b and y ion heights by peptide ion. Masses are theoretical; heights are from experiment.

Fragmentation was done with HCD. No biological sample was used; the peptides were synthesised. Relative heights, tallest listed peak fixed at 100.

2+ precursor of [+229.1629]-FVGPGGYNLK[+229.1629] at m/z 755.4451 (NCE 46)
376.2757	31	y1
377.2386	100	b1
476.3070	25	b2
489.3598	15	y2
533.3285	20	b3
603.4027	12	y3
630.3813	1	b4
687.4027	5	b5
744.4242	7	b6
766.4661	3	y4
823.4875	3	y5
880.5090	5	y6
907.4875	2	b7
977.5618	4	y7
1021.5305	2	b8
1034.5833	4	y8

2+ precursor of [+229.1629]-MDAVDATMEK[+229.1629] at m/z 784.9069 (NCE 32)
361.2107	30	b1
376.2757	60	y1
476.2376	89	b2
505.3183	23	y2
547.2748	41	b3
636.3588	21	y3
646.3431	31	b4
737.4065	22	y4
761.3701	100	b5
808.4436	76	y5
832.4072	26	b6
923.4705	43	y6
933.4549	22	b7
1022.5389	19	y7
1064.4954	13	b8
1093.5760	41	y8
1193.5380	26	b9
1208.6030	28	y9

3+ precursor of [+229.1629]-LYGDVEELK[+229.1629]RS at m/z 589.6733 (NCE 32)
343.2543	7	b1
366.7501	12	y4 2+
431.2714	23	y5 2+
506.3176	4	b2
545.3269	100	y7 2+
563.3391	4	b3
631.3511	5	y9 2+
678.3660	72	b4
712.8828	25	y10 2+
753.4344	9	b9 2+
777.4344	12	b5
906.4770	18	b6
1035.5197	11	b7

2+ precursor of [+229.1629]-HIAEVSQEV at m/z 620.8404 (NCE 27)
118.0863	5	y1
247.1288	11	y2
340.7001	20	b4 2+
367.2291	5	b1
375.1874	8	y3
390.2343	33	b5 2+
433.7503	20	b6 2+
462.2195	9	y4
480.3132	9	b2
497.7796	35	b7 2+
551.3503	10	b3
561.2878	1	y5
562.3009	100	b8 2+
680.3929	33	b4
779.4613	59	b5
866.4933	29	b6
994.5519	23	b7
1123.5945	3	b8

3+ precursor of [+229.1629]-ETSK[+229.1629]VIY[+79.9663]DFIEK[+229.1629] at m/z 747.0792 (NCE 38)
359.2128	25	b1
376.2757	85	y1
452.7788	45	b4 2+
460.2605	9	b2
502.3130	51	b5 2+
505.3183	49	y2
547.2925	5	b3
558.8551	56	b6 2+
618.4024	25	y3
680.3699	10	b7 2+
737.8834	100	b8 2+
765.4708	57	y4
811.4176	24	b9 2+
867.9596	17	b10 2+
880.4977	14	y5
890.4885	6	y10 2+
904.5504	5	b4
932.4809	13	b11 2+
941.0124	11	y11 2+
1123.5275	13	y6
1236.6115	11	y7